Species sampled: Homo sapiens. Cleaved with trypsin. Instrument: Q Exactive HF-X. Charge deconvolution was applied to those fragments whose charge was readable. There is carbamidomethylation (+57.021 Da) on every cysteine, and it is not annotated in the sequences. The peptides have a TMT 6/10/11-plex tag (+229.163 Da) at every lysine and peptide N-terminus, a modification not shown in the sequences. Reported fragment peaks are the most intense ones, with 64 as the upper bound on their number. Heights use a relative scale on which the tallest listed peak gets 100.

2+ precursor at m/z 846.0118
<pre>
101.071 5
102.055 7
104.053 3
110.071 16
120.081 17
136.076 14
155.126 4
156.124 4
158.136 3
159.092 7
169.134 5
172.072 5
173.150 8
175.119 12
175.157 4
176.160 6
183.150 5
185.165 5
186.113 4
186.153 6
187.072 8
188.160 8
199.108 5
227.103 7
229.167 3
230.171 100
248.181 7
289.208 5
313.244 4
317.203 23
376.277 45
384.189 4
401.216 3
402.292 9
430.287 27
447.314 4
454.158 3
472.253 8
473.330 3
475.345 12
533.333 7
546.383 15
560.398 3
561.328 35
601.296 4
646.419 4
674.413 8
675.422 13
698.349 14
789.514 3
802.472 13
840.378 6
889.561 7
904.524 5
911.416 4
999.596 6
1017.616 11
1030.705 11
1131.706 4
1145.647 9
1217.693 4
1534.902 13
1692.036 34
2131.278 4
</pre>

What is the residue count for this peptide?
A total of 11 residues.

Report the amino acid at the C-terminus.
K (lysine).

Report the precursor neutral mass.
Multiplying (m/z − 1.00728) by 2 gives a neutral mass of 1690.009 Da.

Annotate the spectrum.
101.071 (imm Q), 102.055 (imm E), 104.053 (imm M), 230.171 (tag ion), 289.208 (a1+), 317.203 (b1+), 376.277 (y1+), 402.292 (a2+), 430.287 (b2+), 475.345 (y2+), 533.333 (a3+), 546.383 (y3+), 561.328 (b3+), 646.419 (a4+), 674.413 (b4+), 675.422 (y4+), 802.472 (b5+), 889.561 (y6+), 1017.616 (y7+), 1145.647 (b8+)

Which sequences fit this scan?
SLMIQTLEAVK (99%)

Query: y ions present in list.
y1, y2, y3, y4, y6 and y7.

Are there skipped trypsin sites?
No site was missed.